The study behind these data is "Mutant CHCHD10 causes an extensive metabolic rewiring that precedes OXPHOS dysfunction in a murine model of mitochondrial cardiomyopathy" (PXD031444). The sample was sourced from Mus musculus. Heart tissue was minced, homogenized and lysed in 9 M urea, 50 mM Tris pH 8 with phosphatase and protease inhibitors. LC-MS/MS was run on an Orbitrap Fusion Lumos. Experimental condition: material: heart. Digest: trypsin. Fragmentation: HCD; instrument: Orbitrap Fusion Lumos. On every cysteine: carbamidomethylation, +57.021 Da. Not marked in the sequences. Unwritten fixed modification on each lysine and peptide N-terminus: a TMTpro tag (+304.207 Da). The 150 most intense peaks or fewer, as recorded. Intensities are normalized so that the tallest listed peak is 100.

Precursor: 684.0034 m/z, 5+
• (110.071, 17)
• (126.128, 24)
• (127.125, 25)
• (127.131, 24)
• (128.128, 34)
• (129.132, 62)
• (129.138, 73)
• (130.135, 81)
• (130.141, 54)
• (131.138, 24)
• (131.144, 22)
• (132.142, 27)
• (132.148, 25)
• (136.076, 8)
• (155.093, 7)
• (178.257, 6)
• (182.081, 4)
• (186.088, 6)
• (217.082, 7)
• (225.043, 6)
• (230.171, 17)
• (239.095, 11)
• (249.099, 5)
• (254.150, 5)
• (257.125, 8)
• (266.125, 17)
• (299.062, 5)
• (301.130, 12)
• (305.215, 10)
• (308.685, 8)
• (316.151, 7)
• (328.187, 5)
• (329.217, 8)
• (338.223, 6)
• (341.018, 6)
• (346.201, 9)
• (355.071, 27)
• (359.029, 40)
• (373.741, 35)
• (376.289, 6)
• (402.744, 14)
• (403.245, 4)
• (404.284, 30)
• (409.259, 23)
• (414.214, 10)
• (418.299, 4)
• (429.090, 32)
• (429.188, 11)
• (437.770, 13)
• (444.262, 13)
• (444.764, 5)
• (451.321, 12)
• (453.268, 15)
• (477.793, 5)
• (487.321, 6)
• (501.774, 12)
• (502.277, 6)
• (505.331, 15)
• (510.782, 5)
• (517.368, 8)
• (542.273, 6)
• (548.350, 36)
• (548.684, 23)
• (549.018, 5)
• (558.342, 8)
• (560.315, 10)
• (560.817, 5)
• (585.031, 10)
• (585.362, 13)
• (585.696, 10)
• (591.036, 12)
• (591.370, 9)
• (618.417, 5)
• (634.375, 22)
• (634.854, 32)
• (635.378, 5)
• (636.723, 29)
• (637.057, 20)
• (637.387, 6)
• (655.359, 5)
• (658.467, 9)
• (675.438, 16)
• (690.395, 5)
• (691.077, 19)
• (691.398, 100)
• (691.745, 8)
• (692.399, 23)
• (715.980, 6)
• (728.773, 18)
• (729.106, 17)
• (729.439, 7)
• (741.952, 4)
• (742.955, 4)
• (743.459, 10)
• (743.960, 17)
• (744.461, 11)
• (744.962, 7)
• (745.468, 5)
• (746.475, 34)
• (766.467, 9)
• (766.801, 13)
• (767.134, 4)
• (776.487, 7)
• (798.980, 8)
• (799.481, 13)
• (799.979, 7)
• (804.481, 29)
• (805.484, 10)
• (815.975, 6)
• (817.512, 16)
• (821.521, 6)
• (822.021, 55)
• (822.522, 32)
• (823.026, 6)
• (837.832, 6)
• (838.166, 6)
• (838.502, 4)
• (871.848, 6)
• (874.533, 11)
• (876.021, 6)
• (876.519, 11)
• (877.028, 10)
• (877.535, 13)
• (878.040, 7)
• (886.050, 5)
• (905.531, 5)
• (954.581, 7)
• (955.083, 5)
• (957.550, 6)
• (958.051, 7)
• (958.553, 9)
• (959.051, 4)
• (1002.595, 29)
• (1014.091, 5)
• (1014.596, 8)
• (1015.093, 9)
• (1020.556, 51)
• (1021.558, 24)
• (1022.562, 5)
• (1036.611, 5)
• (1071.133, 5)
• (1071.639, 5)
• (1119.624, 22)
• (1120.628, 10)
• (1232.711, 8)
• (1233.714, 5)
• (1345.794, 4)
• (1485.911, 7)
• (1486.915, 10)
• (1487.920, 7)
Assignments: 110.07 H immonium, 126.13 reporter, 127.13 reporter, 127.13 reporter, 128.13 reporter, 129.13 reporter, 129.14 reporter, 130.14 reporter, 130.14 reporter, 131.14 reporter, 131.14 reporter, 132.14 reporter, 132.15 reporter, 136.08 Y immonium, 217.08 TD internal, 266.13 HQ internal, 301.13 YH internal, 305.22 cleaved tag, 316.15 TDV internal, 328.19 DVI internal, 376.29 a1, 404.28 b1, 414.21 LYH internal, 429.19 YHQ internal, 451.32 y1, 487.32 b2-H2O, 505.33 b2, 542.27 LYHQ internal, 548.35 y6^3, 548.68 y6^3 M+1, 549.02 y6^3 M+2, 591.04 y7^3, 591.37 y7^3 M+1, 634.38 b3, 635.38 b3 M+1, 636.72 y8^3, 637.06 y8^3 M+1, 637.39 y8^3 M+2, 658.47 y3^2, 691.08 y9^3, 691.40 b4, 692.40 b4 M+1, 715.98 y4^2, 728.77 y10^3, 729.11 y10^3 M+1, 729.44 y10^3 M+2, 766.47 y11^3, 766.80 y11^3 M+1, 767.13 y11^3 M+2, 776.49 a5, 804.48 b5, 805.48 b5 M+1, 822.02 y6^2, 822.52 y6^2 M+1, 823.03 y6^2 M+2, 837.83 y13^3, 838.17 y13^3 M+1, 838.50 y13^3 M+2, 877.54 y7-NH3^2, 878.04 y7-NH3^2 M+1, 886.05 y7^2, 905.53 b6, 954.58 y8^2, 955.08 y8^2 M+1, 1020.56 b7, 1021.56 b7 M+1, 1022.56 b7 M+2, 1119.62 b8, 1120.63 b8 M+1, 1232.71 b9, 1233.71 b9 M+1, 1345.79 b10
Rank 1: VTEGLTDVILYHQPDDKKK - 99%
Modified residues: only the fixed ones; Chemical formula: C130[13C]28H259N29[15N]8O44; Theoretical neutral mass: 3414.9869 Da; Error: -1.8 ppm; Bond coverage: 16 of 18; Protein match: Heterogeneous nuclear ribonucleoprotein Q (Syncrip, Q7TMK9); Location: 266-284; Organism: Mus musculus